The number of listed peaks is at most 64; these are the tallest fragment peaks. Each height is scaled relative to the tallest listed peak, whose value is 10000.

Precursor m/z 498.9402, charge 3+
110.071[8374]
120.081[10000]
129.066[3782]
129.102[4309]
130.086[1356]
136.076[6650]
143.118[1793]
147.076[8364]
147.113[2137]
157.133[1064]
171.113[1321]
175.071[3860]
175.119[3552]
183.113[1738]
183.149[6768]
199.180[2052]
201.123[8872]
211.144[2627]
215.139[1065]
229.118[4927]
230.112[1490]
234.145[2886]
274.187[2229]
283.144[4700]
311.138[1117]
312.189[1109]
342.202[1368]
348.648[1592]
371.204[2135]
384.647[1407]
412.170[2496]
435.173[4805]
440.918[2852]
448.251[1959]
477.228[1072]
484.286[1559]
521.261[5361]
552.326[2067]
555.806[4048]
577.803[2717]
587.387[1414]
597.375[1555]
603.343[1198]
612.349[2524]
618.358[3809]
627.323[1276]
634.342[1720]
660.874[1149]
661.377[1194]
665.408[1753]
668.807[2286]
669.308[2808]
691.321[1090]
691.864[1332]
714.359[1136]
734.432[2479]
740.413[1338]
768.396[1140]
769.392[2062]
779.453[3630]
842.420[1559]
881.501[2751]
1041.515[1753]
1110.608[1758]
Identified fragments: 147.113 [y1 +K], 234.145 [y2 +S], 371.204 [y3 +H], 484.286 [y4 +L], 597.375 [y5 +L], 734.432 [y6 +H], 881.501 [y7 +F], 1110.608 [y9 +TQ], 555.806 [y9 2+], 612.349 [y10 2+ +L], 660.874 [y11 2+ +P], 440.918 [y11 3+], 175.071 [b2 +SS], 129.102 [y1-H2O], 130.086 [y1-NH3], 603.343 [y10-H2O 2+], 147.076 [a2], 110.071 [imm(H)], 120.081 [imm(F)], 661.377 [y11 2+ 13C]
Best match: SSPLTQFHLLHSK [99%]
Calculated monoisotopic mass: 1493.7991 Da
Matched intensity: 37%
Bond coverage: 10 of 12
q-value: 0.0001
Protein: AP-2 complex subunit alpha-2 (AP2A2, Q0VCK5)
Residues: 517-529
Protein's organism: Bos taurus
Observed mass: 1493.799 Da

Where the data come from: Species sampled: Bos taurus. Protease for the digest: trypsin. The mass spectrometer used was Orbitrap Exploris 480, with HCD as the fragmentation method.